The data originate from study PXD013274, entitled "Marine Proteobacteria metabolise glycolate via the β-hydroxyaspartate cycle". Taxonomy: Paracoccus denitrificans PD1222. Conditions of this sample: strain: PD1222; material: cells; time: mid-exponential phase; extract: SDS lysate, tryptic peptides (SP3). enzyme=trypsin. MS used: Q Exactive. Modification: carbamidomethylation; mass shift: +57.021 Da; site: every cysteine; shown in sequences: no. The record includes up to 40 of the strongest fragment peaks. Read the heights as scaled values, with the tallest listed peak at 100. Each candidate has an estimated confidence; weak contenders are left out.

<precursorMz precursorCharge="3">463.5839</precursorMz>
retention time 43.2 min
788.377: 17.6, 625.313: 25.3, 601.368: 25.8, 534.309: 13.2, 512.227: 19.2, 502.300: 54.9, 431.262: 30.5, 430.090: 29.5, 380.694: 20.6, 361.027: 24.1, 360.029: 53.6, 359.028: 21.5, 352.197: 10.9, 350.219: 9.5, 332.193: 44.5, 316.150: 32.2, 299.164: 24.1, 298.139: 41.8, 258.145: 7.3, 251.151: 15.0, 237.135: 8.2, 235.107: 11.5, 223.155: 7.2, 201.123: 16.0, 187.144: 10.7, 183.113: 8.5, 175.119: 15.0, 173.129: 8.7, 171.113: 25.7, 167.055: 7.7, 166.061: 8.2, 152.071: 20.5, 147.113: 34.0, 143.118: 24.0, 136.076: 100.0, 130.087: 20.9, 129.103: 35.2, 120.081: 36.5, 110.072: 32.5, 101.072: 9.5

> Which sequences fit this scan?
TLHCIYVAVGQK (confidence 99%)

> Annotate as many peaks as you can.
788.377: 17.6 b6, 625.313: 25.3 b5, 601.368: 25.8 y6, 534.309: 13.2 ?, 512.227: 19.2 b4, 502.300: 54.9 y5, 431.262: 30.5 y4, 430.090: 29.5 ?, 380.694: 20.6 ?, 361.027: 24.1 ?, 360.029: 53.6 ?, 359.028: 21.5 ?, 352.197: 10.9 b3, 350.219: 9.5 ?, 332.193: 44.5 y3, 316.150: 32.2 ?, 299.164: 24.1 ?, 298.139: 41.8 ?, 258.145: 7.3 y2-17, 251.151: 15.0 int(LH), 237.135: 8.2 ?, 235.107: 11.5 ?, 223.155: 7.2 int(LH-28), 201.123: 16.0 ?, 187.144: 10.7 a2, 183.113: 8.5 ?, 175.119: 15.0 ?, 173.129: 8.7 ?, 171.113: 25.7 int(VA), 167.055: 7.7 ?, 166.061: 8.2 ?, 152.071: 20.5 ?, 147.113: 34.0 y1, 143.118: 24.0 int(VA-28), 136.076: 100.0 immonium Y, 130.087: 20.9 y1-17, 129.103: 35.2 y1-18, 120.081: 36.5 ?, 110.072: 32.5 immonium H, 101.072: 9.5 immonium Q

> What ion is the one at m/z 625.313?
m/z 625.313: b5, the first 5 residues (TLHCI), charge 1+.

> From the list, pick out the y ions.
y1, y3, y4, y5 and y6.